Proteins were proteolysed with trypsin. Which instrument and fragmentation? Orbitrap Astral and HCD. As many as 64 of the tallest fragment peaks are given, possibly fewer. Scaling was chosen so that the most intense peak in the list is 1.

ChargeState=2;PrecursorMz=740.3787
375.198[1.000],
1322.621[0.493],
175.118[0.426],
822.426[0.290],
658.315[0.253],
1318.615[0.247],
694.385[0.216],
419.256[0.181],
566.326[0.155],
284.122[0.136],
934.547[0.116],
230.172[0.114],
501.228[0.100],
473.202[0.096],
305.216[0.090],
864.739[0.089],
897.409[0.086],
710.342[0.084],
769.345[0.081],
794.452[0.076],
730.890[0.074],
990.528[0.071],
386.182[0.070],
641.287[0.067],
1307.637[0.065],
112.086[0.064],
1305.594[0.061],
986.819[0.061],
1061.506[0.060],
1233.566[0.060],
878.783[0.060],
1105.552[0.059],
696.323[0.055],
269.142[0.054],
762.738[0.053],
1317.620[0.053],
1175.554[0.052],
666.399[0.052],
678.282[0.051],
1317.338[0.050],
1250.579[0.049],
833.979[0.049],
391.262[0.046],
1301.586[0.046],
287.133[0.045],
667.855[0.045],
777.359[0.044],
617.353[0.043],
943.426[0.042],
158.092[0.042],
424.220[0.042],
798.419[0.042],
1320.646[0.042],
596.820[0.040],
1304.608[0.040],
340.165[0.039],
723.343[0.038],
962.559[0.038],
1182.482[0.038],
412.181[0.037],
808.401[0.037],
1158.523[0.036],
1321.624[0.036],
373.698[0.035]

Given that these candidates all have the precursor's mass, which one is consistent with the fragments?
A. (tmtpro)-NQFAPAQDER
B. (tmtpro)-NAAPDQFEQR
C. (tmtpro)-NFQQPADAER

C, namely (tmtpro)-NFQQPADAER. Matched ions (b and y): 4 for A, 3 for B and 9 for C.

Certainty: near certain, 99%
Peak identities: 112.086: imm(R-NH3); 158.092: y1-NH3+; 175.118: y1+; 284.122: int PAD; 287.133: y2-NH3+; 305.216: whole tag; 375.198: y3+; 391.262: a1+; 412.181: int QPAD; 419.256: b1+; 473.202: y4-NH3+; 566.326: b2+; 641.287: y6-NH3+; 658.315: y6+; 666.399: a3+; 694.385: b3+; 769.345: y7-NH3+; 897.409: y8-NH3+; 990.528: b6+; 1061.506: y9+; 1105.552: b7+